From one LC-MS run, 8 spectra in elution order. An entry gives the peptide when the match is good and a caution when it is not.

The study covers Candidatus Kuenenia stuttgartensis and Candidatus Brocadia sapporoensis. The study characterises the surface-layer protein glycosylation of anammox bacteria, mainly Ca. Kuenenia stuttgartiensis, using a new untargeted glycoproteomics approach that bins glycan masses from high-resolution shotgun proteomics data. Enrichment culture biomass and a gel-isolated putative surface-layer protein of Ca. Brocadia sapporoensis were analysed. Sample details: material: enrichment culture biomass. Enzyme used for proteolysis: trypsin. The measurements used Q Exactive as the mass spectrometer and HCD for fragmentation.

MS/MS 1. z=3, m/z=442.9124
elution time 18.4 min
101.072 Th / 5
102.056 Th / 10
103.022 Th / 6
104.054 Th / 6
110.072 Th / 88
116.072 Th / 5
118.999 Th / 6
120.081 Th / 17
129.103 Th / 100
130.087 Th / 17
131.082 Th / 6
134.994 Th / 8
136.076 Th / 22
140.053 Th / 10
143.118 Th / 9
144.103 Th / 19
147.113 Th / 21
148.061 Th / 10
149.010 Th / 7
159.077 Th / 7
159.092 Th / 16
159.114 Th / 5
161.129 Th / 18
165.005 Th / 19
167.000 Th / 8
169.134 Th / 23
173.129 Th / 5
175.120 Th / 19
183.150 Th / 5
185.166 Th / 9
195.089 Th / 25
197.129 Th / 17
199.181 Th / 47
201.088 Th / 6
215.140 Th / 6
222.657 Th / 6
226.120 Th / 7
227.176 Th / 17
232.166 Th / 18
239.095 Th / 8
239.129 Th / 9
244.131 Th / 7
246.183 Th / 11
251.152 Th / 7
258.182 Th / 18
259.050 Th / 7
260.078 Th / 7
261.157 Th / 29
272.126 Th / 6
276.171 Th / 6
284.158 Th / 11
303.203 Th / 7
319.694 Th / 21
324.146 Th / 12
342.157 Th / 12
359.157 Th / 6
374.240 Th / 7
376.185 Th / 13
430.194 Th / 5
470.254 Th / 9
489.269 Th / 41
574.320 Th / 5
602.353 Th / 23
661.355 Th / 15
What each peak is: none
Proposed sequence: unidentified
Observed mass: 1325.715 Da

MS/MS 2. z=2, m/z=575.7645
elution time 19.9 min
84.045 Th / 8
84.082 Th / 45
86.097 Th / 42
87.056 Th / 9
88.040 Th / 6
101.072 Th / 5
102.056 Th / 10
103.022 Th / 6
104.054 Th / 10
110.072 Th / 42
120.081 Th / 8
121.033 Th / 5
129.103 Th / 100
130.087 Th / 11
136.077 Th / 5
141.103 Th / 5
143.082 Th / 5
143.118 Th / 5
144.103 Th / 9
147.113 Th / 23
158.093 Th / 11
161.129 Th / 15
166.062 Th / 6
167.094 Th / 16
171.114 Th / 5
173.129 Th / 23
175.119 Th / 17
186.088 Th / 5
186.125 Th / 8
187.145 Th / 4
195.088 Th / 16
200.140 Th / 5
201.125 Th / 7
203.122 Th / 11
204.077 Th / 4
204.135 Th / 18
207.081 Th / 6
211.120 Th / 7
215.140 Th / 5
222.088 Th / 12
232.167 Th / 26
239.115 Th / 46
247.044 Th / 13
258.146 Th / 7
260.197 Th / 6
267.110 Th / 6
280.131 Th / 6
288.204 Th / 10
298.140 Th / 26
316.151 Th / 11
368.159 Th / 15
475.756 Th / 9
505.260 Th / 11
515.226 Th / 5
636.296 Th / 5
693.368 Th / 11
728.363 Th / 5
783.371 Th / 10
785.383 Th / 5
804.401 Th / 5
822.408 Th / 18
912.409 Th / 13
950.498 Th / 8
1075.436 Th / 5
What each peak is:
m/z 147.113: y1
m/z 505.260: y5
m/z 636.296: y6
m/z 783.371: y7
m/z 912.409: y8
m/z 239.115: b2
m/z 368.159: b3
m/z 515.226: b4
m/z 129.103: y1-H2O
m/z 130.087: y1-NH3
m/z 200.140: y2-H2O
m/z 201.125: y2-NH3
m/z 211.120: a2
m/z 84.045: immonium E-H2O
m/z 84.082: immonium K-NH3
m/z 102.056: immonium E
m/z 104.054: immonium M
m/z 110.072: immonium H
m/z 120.081: immonium F
Proposed sequence: THEFMSGE[Methyl]AK
Confidence: 0.65
Lower-ranked matches: THEFMSGEAK[Methyl] - 0.05
Localization is not certain.
Observed mass: 1149.514 Da

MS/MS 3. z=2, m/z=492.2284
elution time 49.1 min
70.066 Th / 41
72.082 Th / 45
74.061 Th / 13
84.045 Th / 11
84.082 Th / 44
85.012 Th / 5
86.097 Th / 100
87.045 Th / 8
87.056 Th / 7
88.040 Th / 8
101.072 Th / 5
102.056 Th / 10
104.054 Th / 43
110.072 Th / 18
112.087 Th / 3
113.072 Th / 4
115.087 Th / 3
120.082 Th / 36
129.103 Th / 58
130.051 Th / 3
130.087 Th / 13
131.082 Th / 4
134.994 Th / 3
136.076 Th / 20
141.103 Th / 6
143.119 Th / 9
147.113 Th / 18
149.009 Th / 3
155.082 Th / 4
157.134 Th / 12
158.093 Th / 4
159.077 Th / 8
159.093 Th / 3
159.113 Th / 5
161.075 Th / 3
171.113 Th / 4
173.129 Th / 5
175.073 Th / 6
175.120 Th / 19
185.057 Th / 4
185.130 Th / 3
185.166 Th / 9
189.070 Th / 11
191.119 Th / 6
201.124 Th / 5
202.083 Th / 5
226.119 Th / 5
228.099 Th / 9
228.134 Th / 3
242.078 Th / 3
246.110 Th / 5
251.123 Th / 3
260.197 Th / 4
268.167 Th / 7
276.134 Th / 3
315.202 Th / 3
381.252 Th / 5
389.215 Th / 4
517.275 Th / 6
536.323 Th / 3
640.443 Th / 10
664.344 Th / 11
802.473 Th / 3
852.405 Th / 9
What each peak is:
m/z 175.120: y1
m/z 389.215: y3
m/z 517.275: y4
m/z 664.344: y5
m/z 852.405: y7
m/z 189.070: b2
m/z 158.093: y1-NH3
m/z 161.075: a2
m/z 72.082: immonium V
m/z 84.045: immonium Q-NH3
m/z 88.040: immonium D
m/z 101.072: immonium Q
m/z 104.054: immonium M
m/z 112.087: immonium R-NH3
m/z 120.082: immonium F
Proposed sequence: MGMFQVDR
Confidence: 0.85
Lower-ranked matches: none
Observed mass: 982.442 Da
Cleavage: one end was not made by the enzyme
Order not fixed by the main ion series: V6-D7

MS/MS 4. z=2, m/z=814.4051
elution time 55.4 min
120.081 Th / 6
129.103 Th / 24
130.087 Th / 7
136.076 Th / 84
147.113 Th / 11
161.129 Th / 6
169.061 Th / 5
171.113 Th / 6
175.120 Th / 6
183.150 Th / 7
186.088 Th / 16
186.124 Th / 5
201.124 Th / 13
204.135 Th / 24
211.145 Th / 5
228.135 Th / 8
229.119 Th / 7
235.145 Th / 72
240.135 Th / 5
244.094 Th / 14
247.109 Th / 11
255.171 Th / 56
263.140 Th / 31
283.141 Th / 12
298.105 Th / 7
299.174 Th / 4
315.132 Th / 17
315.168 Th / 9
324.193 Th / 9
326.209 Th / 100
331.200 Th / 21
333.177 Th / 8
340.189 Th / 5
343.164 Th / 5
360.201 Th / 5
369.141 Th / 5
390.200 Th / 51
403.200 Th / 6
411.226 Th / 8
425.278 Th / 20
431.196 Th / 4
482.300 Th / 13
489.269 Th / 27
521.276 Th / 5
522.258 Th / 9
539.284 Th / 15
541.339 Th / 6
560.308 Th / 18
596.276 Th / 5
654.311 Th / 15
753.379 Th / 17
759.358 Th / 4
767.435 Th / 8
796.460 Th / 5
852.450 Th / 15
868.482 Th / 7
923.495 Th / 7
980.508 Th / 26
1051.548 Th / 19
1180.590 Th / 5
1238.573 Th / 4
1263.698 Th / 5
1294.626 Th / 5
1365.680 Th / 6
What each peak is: none
Proposed sequence: unidentified
Observed mass: 1626.796 Da

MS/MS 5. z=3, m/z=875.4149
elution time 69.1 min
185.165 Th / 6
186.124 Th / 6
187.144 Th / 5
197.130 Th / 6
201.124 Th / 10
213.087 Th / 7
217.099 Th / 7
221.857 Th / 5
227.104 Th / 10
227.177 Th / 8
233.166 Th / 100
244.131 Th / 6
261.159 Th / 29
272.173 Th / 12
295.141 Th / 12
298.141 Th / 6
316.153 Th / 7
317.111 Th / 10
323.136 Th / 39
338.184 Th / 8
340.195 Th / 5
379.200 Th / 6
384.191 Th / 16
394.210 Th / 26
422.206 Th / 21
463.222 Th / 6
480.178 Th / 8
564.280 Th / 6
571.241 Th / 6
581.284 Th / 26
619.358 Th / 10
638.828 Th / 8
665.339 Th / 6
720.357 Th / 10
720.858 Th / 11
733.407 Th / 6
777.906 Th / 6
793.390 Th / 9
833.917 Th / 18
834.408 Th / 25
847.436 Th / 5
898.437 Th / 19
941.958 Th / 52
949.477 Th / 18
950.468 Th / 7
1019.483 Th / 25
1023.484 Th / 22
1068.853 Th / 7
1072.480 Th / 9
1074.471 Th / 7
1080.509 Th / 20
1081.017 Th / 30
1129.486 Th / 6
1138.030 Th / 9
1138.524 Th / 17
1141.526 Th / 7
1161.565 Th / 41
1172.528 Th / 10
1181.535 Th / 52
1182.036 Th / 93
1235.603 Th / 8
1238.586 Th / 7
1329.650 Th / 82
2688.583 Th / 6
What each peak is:
m/z 564.280: y4
m/z 665.339: y5
m/z 793.390: y6
m/z 1019.483: y8
m/z 638.828: y10(2+)
m/z 720.357: y11(2+)
m/z 833.917: y13(2+)
m/z 898.437: y14(2+)
m/z 941.958: y15(2+)
m/z 1023.484: y16(2+)
m/z 1080.509: y17(2+)
m/z 1138.030: y18(2+)
m/z 1181.535: y19(2+)
m/z 261.159: b2
m/z 463.222: b4
m/z 384.191: y3-NH3
m/z 1172.528: y19-H2O(2+)
m/z 233.166: a2
m/z 298.141: int. LSD-H2O
m/z 316.153: int. LSD
m/z 317.111: int. SDN
m/z 480.178: int. SDNY
m/z 720.858: y11(2+) isotope
m/z 1081.017: y17(2+) isotope
m/z 1138.524: y18(2+) isotope
m/z 1182.036: y19(2+) isotope
Proposed sequence: FLSDNYSENIYTRPEQTYPER with an M+2 precursor
Confidence: 0.98
Lower-ranked matches: none
Observed mass: 2623.223 Da (M+2 peak)
Order not fixed by the main ion series: F1-L2, N9-I10, T12-R13, P14-E15, Y18-R21

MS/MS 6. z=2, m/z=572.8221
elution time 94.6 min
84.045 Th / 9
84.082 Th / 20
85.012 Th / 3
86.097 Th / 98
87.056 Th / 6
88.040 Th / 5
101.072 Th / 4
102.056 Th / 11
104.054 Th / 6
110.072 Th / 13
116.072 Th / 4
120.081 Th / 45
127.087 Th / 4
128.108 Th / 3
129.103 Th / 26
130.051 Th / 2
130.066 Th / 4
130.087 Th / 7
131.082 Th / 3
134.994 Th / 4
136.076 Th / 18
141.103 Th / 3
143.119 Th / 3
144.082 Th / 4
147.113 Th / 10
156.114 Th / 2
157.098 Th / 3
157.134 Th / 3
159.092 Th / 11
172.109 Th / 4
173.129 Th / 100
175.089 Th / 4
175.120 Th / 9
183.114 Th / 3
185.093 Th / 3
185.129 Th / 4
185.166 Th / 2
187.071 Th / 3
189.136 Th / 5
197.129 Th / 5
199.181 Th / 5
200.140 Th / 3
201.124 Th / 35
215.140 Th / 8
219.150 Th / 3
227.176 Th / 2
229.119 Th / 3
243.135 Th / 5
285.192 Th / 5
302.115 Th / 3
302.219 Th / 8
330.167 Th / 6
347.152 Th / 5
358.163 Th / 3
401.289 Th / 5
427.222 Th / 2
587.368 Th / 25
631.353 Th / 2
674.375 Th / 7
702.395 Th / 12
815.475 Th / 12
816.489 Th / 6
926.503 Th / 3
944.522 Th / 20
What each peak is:
m/z 189.136: y1
m/z 302.219: y2
m/z 401.289: y3
m/z 587.368: y4
m/z 702.395: y5
m/z 815.475: y6
m/z 944.522: y7
m/z 201.124: b2
m/z 330.167: b3
m/z 172.109: y1-NH3
m/z 285.192: y2-NH3
m/z 183.114: b2-H2O
m/z 173.129: a2
m/z 215.140: int. LE-CO
m/z 229.119: int. LD
m/z 243.135: int. LE
m/z 302.115: int. DW
m/z 358.163: int. ELD
m/z 84.045: immonium E-H2O
m/z 86.097: immonium L/I
m/z 88.040: immonium D
m/z 102.056: immonium E
m/z 159.092: immonium W
Proposed sequence: SLELDWVIR[Methyl]
Confidence: 0.90
Lower-ranked matches: none
Observed mass: 1143.630 Da
Order not fixed by the main ion series: S1-L2

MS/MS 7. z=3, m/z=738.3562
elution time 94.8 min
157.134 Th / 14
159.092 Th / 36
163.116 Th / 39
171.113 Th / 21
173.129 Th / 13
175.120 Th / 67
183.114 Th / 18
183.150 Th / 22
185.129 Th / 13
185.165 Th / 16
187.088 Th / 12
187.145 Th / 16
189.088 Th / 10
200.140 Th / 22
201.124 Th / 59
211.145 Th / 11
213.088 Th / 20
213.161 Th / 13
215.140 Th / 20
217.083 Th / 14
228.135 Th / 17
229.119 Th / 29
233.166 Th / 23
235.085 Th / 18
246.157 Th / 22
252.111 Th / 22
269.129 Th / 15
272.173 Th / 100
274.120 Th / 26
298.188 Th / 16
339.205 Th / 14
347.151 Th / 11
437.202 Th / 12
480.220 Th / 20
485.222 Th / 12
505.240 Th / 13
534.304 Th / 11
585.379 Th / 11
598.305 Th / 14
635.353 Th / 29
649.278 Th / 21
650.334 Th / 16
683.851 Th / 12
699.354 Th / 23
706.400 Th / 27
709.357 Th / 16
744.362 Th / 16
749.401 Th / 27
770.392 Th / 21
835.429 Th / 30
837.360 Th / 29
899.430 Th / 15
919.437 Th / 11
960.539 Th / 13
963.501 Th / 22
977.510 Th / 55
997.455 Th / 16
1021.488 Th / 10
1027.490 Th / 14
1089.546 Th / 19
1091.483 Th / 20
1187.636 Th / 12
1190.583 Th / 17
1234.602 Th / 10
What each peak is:
m/z 175.120: y1
m/z 437.202: y3
m/z 649.278: y5
m/z 837.360: y7
m/z 1021.488: y9
m/z 1091.483: b10
m/z 211.145: b2-NH3
m/z 339.205: b3-H2O
m/z 480.220: b9-NH3(2+)
m/z 159.092: immonium W
Proposed sequence: KVEGGWGDFDVAISTPDMMR with an M+2 precursor
Confidence: 0.70
Lower-ranked matches: none
Observed mass: 2212.047 Da (M+2 peak)

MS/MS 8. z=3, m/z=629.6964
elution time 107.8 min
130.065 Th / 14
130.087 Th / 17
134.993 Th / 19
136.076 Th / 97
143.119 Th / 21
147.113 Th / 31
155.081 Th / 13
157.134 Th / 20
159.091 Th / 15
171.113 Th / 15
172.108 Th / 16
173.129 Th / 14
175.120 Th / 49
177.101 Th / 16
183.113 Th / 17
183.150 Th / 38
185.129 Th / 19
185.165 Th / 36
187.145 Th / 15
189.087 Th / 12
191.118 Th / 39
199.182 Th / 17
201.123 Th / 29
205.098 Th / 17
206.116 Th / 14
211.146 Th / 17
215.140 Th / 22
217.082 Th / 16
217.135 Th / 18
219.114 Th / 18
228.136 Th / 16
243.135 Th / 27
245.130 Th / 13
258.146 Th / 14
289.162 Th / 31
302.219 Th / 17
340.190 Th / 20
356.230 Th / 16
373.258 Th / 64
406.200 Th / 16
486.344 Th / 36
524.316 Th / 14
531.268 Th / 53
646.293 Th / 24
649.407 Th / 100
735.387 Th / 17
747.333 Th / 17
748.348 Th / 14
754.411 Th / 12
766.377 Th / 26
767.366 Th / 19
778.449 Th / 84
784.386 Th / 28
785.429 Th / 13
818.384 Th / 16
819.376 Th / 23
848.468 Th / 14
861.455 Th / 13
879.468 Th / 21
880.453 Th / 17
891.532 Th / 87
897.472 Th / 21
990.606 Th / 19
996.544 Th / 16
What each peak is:
m/z 302.219: y2
m/z 373.258: y3
m/z 486.344: y4
m/z 649.407: y5
m/z 778.449: y6
m/z 891.532: y7
m/z 990.606: y8
m/z 784.386: b8
m/z 897.472: b9
m/z 996.544: b10
m/z 172.108: y1-NH3
m/z 356.230: y3-NH3
m/z 766.377: b8-H2O
m/z 767.366: b8-NH3
m/z 879.468: b9-H2O
m/z 880.453: b9-NH3
m/z 245.130: a3
m/z 157.134: int. AL-CO
m/z 183.150: int. PI-CO
m/z 185.129: int. AL
m/z 211.146: int. PI
m/z 215.140: int. IE-CO
m/z 243.135: int. IE
m/z 340.190: int. PIE
m/z 406.200: int. IEY
m/z 136.076: immonium Y
Proposed sequence: TGNTPIEALVIEYLALR[Methyl]
Confidence: 0.35
Lower-ranked matches: TGNTPLEALVIEYLALR[Methyl] - 0.35
I/L variants: identical fragment masses.
Observed mass: 1886.067 Da